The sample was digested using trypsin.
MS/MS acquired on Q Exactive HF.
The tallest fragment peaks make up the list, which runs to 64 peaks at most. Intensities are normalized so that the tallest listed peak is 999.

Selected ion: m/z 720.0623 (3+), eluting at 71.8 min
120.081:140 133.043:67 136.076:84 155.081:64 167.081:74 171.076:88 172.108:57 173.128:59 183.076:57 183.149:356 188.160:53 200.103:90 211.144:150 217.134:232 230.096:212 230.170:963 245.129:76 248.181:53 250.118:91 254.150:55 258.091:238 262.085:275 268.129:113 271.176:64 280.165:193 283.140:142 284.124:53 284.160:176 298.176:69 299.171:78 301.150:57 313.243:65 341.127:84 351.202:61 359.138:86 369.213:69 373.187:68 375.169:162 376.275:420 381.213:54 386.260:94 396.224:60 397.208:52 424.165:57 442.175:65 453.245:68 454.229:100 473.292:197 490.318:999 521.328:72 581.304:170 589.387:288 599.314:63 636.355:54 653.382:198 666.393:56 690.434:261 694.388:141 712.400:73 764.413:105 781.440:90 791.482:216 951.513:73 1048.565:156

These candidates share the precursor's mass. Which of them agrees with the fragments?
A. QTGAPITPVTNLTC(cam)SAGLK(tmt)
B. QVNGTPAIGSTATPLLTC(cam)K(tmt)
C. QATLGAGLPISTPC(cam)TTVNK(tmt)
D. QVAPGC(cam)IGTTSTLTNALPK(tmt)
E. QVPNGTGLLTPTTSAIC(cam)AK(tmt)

Answer: C, QATLGAGLPISTPC(cam)TTVNK(tmt).

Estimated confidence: 0.99
Peak assignments:
376.275: y1
490.318: y2
589.387: y3
690.434: y4
791.482: y5
951.513: y6
1048.565: y7
200.103: b2
301.150: b3
599.314: b7
712.400: b8
473.292: y2-NH3
183.076: b2-NH3
283.140: b3-H2O
284.124: b3-NH3
396.224: b4-H2O
397.208: b4-NH3
453.245: b5-H2O
454.229: b5-NH3
581.304: b7-H2O
694.388: b8-H2O
172.108: a2
183.149: internal LP-CO
211.144: internal LP
230.096: internal PC(cam)-CO
258.091: internal PC(cam)
262.085: internal C(cam)T
280.165: internal PIS-H2O
298.176: internal PIS
299.171: internal LGAG
341.127: internal TPC(cam)-H2O
359.138: internal TPC(cam)
133.043: Imm-C(cam)
230.170: cleaved tag